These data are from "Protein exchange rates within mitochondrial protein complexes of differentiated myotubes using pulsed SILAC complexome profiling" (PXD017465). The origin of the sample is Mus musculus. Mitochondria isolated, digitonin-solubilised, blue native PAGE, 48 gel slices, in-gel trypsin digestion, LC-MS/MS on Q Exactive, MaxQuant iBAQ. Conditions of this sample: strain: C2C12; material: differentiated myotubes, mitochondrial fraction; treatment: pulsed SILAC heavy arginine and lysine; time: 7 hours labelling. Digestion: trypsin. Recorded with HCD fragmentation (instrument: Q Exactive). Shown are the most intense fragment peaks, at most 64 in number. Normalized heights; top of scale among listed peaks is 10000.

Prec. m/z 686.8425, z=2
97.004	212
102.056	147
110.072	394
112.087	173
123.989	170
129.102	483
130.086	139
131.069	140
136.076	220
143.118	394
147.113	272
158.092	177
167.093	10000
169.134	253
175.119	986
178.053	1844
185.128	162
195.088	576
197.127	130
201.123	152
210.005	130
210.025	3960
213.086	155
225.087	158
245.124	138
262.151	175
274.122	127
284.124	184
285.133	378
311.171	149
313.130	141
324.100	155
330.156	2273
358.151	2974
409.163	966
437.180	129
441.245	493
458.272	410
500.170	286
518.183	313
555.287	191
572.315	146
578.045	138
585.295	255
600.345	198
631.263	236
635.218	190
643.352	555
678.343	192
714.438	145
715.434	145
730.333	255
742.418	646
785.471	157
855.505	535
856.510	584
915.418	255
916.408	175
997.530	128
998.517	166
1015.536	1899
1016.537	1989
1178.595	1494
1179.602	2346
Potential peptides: {"H[+57.0215]YC[+57.0215]IVANPVSR": "moderate, 65%", "[+57.0215]-HYC[+57.0215]IVANPVSR": "very low, 25%"}
The doubt is over which residue is modified.
Neutral mass: 1371.670 Da
Peak annotations for the first candidate: imm H at 110.072, imm R-NH3 at 112.087, imm Y at 136.076, y1-NH3 at 158.092, a1 at 167.093, PV-CO internal at 169.134, y1 at 175.119, PV internal at 197.127, y2-NH3 at 245.124, y2 at 262.151, C[+57.0215]I internal at 274.122, NPV internal at 311.171, YC[+57.0215] internal at 324.100, a2 at 330.156, b2 at 358.151, y4-NH3 at 441.245, y4 at 458.272, b3-H2O at 500.170, b3 at 518.183, y5-NH3 at 555.287, y5 at 572.315, b4 at 631.263, y6 at 643.352, b5 at 730.333, y7 at 742.418, y8 at 855.505, y8 isotope at 856.510, b7 at 915.418, y9-H2O at 997.530, y9-NH3 at 998.517, y9 at 1015.536, y9 isotope at 1016.537, y10 at 1178.595